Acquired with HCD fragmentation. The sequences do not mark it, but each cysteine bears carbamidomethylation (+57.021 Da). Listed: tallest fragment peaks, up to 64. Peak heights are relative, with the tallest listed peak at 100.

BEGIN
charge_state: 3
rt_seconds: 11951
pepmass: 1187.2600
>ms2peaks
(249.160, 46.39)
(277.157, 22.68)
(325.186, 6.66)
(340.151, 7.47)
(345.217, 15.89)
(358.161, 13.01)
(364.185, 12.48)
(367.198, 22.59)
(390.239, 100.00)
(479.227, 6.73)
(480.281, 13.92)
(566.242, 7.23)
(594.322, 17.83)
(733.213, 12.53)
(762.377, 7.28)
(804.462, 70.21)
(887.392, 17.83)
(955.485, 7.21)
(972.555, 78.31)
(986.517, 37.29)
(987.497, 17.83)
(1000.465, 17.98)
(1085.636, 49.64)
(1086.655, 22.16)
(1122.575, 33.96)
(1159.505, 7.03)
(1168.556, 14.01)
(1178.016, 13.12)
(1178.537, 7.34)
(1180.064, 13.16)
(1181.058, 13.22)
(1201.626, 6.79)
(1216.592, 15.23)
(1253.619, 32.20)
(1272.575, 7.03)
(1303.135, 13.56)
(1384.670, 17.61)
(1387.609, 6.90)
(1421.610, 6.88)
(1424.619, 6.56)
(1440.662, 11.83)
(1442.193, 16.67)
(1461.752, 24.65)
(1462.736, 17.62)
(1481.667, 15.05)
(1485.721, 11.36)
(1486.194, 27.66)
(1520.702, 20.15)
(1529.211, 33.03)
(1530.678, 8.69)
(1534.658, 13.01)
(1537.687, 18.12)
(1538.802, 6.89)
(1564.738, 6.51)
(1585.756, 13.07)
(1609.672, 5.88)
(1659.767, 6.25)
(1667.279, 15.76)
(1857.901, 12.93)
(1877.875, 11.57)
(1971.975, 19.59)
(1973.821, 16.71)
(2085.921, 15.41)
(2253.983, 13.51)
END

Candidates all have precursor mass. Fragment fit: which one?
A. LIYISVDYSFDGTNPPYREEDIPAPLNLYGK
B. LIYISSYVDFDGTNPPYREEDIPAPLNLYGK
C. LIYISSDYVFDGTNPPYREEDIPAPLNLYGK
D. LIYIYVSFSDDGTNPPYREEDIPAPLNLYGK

Candidate C.

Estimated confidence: 0.99
Ions assigned: 390.239 = b3, 972.555 = y9, 804.462 = y7, 1085.636 = y10, 249.160 = int. IY-CO, 986.517 = y17 2+, 1122.575 = y20 2+, 1529.211 = y27 2+, 1253.619 = y22 2+, 277.157 = int. IY, 367.198 = y3, 1520.702 = y27-NH3 2+, 594.322 = y5, 1384.670 = y24 2+, 1442.193 = y25 2+, 1667.279 = y29 2+, 480.281 = y4, 1303.135 = y23 2+, 1180.064 = y21 2+, 1585.756 = y28 2+, 358.161 = int. EDI, 364.185 = int. YIS, 1485.721 = y26 2+, 340.151 = int. EDI-H2O, 955.485 = b8, 1201.626 = b10, 325.186 = int. PLN